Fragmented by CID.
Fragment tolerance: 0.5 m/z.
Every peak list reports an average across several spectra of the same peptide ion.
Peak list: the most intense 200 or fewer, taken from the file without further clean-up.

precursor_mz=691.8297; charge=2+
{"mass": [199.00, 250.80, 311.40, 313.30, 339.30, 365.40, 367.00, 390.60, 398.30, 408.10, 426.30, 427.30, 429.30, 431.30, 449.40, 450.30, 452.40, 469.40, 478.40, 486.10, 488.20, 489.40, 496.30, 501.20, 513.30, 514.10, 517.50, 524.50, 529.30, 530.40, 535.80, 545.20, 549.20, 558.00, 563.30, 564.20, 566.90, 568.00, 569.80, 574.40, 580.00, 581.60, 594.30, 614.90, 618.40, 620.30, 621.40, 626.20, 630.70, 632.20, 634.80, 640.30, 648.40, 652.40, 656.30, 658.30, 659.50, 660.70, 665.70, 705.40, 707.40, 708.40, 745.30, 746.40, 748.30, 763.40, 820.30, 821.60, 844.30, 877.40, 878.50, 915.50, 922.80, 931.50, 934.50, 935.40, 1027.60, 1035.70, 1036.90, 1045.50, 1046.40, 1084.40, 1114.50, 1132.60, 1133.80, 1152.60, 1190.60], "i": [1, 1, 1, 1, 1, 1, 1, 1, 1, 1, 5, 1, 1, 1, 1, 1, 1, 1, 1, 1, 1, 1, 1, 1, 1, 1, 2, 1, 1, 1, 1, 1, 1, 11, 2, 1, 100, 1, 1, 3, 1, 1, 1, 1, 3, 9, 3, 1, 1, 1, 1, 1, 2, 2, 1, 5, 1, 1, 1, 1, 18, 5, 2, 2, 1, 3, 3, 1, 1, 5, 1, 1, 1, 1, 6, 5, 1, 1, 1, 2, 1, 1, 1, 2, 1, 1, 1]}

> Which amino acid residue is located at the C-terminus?
R (arginine).

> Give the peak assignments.
620.30 y5, 707.40 y6, 877.40 y8, 934.50 y9, 566.90 y11++, 618.40 y12++, 763.40 b8, 558.00 y11-H2O++, 658.30 b7-H2O, 746.40 b8-NH3, 648.40 a7, 621.40 y5 isotope, 708.40 y6 isotope, 878.50 y8 isotope

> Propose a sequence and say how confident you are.
FCPTGGISPANYR
Match probability: 0.99
Competing matches: none close

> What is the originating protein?
KHG/KDPG aldolase (eda, P0A955), residues 158 to 170.